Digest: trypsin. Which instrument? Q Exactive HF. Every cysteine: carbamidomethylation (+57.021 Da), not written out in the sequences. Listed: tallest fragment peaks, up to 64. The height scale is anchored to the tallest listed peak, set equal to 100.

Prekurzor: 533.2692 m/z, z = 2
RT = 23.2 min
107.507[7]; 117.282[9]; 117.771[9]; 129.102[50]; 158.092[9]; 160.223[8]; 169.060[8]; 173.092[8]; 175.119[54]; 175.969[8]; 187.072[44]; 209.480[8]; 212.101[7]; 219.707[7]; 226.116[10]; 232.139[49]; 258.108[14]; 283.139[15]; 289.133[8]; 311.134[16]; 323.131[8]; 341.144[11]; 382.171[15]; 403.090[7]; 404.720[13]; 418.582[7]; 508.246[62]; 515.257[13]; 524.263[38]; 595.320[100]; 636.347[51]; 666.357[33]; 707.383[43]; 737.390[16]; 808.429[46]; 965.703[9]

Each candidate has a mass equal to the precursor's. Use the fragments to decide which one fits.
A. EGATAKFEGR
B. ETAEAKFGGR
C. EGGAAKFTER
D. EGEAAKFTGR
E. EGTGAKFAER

Answer: A, EGATAKFEGR. Matched ions (b and y): 9 for A, 2 for B, 2 for C, 3 for D and 2 for E.

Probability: 0.99
Fragment matches:
175.119 y1+
232.139 y2+
508.246 y4+
636.347 y5+
707.383 y6+
808.429 y7+
404.720 y7++
187.072 b2+
258.108 b3+
158.092 y1-NH3+
169.060 b2-H2O+
341.144 b4-H2O+
524.263 p-H2O++
173.092 AT internal